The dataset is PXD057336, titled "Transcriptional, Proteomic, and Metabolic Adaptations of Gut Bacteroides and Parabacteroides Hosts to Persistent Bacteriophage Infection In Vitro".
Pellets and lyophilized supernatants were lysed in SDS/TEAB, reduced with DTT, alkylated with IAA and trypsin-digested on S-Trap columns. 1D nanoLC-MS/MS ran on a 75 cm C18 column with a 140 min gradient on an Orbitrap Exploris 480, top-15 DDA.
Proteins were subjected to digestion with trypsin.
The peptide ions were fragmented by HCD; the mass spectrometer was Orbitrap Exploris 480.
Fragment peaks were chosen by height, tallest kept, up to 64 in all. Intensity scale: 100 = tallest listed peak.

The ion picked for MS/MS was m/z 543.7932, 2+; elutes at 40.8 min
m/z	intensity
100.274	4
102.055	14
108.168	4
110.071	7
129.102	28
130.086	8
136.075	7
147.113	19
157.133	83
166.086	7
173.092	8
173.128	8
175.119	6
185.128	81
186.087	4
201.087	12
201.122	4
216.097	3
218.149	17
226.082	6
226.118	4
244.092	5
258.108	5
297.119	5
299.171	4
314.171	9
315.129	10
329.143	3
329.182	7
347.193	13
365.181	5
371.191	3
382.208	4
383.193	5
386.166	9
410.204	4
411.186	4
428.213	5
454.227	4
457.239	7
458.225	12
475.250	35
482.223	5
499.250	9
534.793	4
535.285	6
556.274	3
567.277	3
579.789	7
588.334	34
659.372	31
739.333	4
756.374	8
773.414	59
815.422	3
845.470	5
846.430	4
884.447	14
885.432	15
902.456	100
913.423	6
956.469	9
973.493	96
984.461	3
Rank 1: IAENAIQEAK - very high
Formula: C46H79N13O17; Calculated mass: 1085.5717 Da; Share of listed intensity explained: 87%; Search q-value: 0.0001; Measured neutral mass: 1085.572 Da
What each peak is:
147.11 y(1)
218.15 y(2)
347.19 y(3)
475.25 y(4)
588.33 y(5)
659.37 y(6)
773.41 y(7)
902.46 y(8)
973.49 y(9)
185.13 b(2)
314.17 b(3)
428.21 b(4)
499.25 b(5)
129.10 y(1)-H2O
130.09 y(1)-NH3
201.12 y(2)-NH3
329.18 y(3)-H2O
457.24 y(4)-H2O
458.23 y(4)-NH3
884.45 y(8)-H2O
885.43 y(8)-NH3
956.47 y(9)-NH3
410.20 b(4)-H2O
411.19 b(4)-NH3
482.22 b(5)-NH3
157.13 a(2)
173.09 AE-CO internal
186.09 NA internal
201.09 AE internal
216.10 EN-CO internal
226.08 EN-H2O internal
244.09 EN internal
258.11 QE internal
297.12 AEN-H2O internal
299.17 NAI internal
315.13 AEN internal
329.14 QEA internal
371.19 IQE internal
386.17 AENA internal
102.06 E immonium